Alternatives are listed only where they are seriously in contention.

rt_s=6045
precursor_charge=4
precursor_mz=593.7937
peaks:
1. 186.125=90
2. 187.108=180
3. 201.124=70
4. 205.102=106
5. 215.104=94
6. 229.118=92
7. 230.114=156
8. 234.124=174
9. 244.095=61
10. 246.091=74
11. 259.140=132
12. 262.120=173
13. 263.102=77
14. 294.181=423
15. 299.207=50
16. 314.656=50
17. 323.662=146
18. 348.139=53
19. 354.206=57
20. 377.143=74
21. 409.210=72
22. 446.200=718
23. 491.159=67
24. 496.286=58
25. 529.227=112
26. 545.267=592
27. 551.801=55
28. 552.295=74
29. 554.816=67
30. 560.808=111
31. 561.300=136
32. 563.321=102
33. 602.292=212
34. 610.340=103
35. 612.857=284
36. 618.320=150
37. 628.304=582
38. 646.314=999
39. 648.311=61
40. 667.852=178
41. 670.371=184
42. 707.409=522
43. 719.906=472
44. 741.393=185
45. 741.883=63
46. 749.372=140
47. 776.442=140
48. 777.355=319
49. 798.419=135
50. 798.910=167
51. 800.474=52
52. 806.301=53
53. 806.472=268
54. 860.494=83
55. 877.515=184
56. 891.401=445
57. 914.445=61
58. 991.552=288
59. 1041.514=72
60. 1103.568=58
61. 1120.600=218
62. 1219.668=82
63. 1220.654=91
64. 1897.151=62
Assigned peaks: 186.125 internal GK; 187.108 internal DV-CO; 201.124 internal VT; 215.104 internal DV; 229.118 internal VE; 234.124 internal NF-CO; 244.095 internal EN; 246.091 internal MN; 262.120 internal NF; 263.102 internal FD; 294.181 y(2); 299.207 internal LGK; 314.656 b(6)-H2O 2+; 323.662 b(6) 2+; 354.206 y(6) 2+; 377.143 internal NFD; 409.210 y(3); 446.200 b(4); 496.286 y(9) 2+; 545.267 b(5); 551.801 y(10)-H2O 2+; 552.295 y(10)-NH3 2+; 560.808 y(10) 2+; 610.340 y(11) 2+; 618.320 a(6); 628.304 b(6)-H2O; 646.314 b(6); 667.852 y(12) 2+; 707.409 y(6); 741.393 y(13) 2+; 777.355 b(7); 798.419 y(14) 2+; 806.472 y(7); 860.494 y(8)-NH3; 877.515 y(8); 891.401 b(8); 914.445 y(16) 2+; 991.552 y(9); 1103.568 y(10)-NH3; 1120.600 y(10); 1219.668 y(11)
Interpretation: SRSDVTMNFDVENAVLGKDFK
Match confidence: 99%
Mods: none; Molecular formula: C102H162N28O35S; Error: -0.9 ppm; Intensity explained: 74%; Backbone bonds with an ion: 14 of 20; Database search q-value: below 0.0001; Protein: Coagulation factor XIII A chain (F13a1, Q8BH61); Protein positions: 515-535; Organism: Mus musculus; Measured neutral mass: 2371.146 Da; Order not fixed by the main ion series: S1-D4, L16-K18, F20-K21

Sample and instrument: Sample origin: Mus musculus. The enzyme used for digestion was trypsin. The instrument was Orbitrap Exploris 480, and the fragmentation method was HCD.